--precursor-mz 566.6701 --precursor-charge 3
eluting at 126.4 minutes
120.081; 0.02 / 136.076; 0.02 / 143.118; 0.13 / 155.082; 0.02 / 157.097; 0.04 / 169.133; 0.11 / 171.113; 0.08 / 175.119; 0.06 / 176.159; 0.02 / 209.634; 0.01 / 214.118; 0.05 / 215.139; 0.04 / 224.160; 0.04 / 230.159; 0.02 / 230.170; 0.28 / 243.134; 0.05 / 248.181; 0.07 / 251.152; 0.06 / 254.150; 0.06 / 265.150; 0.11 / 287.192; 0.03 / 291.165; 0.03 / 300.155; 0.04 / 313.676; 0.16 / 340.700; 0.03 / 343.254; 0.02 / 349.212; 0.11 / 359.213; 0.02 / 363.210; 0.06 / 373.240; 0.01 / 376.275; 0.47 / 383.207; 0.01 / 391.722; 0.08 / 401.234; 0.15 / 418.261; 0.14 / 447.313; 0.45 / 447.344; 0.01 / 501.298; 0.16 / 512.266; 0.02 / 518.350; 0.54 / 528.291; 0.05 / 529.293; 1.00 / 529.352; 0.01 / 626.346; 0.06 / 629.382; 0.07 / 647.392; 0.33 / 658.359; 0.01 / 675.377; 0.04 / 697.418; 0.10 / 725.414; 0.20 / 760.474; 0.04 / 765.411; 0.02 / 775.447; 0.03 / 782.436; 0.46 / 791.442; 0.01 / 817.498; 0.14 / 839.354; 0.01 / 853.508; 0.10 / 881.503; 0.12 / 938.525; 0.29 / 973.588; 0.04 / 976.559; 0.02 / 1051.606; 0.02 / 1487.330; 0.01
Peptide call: (tmt)-GNQPVGVGLEAAK(tmt) [99%]
Elemental formula: C69[13C]8H130N18[15N]2O22
Theoretical neutral mass: 1696.9878 Da
Precursor mass error: +0.4 ppm
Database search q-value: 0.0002
Protein's organism: Homo sapiens
Annotated peaks:
internal-GL-CO: 143.12
internal-VG: 157.10
internal-GL: 171.11
internal-GVG: 214.12
internal-LE-CO: 215.14
y2^2: 224.16
whole tag: 230.17
internal-LE: 243.13
internal-PVG: 254.15
b1: 287.19
internal-GLE: 300.16
a2: 373.24
y1: 376.28
b2: 401.23
y2: 447.31
a3: 501.30
b3-NH3: 512.27
y3: 518.35
b3: 529.29
b4: 626.35
y4-H2O: 629.38
y4: 647.39
a5: 697.42
b5: 725.41
y5: 760.47
b6-NH3: 765.41
b6: 782.44
y6: 817.50
a7: 853.51
b7: 881.50
b8: 938.53
y8: 973.59
b9: 1051.61

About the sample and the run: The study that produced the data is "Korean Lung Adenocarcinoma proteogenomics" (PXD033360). The sample under study is from Homo sapiens. Proteolytic enzyme: trypsin. Acquisition details: instrument Q Exactive, fragmentation HCD.